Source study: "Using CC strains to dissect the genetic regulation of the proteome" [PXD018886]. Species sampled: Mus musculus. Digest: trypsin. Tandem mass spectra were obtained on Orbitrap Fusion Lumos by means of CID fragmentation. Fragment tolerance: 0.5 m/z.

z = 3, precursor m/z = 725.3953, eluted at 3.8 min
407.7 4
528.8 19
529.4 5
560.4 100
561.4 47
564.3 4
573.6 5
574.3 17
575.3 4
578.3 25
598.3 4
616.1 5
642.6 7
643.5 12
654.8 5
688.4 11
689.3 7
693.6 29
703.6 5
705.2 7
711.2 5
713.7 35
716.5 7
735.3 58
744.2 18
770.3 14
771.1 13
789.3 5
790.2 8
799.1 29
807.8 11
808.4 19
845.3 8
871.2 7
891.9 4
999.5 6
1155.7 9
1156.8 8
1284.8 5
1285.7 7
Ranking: {"[+229.1629]-ADGTPVTQGVETTQPSK[+229.1629]": "99%"}
PTMs: a TMT 6/10/11-plex tag on the N-terminus and a TMT 6/10/11-plex tag on K17
Mass error: +0.4 ppm
Share of listed intensity explained: 71%
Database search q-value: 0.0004
Source protein: Igl protein (Igl, Q99M11)
Protein positions: 173-189
Species: Mus musculus
Residues the ladder does not order: A1-T4, P5-V6, T7-Q8, P15-K17
Interpreted peaks:
560.4 → y3
688.4 → y4
789.3 → y5
574.3 → b4
770.3 → b6
999.5 → b8
528.8 → b9 2+
1155.7 → b10
578.3 → b10 2+
1284.8 → b11
693.6 → b12 2+
744.2 → b13 2+
807.8 → b14 2+
1285.7 → y10-H2O
735.3 → b13-H2O 2+
799.1 → b14-H2O 2+
561.4 → y3 M+1
575.3 → b4 M+1
1156.8 → b10 M+1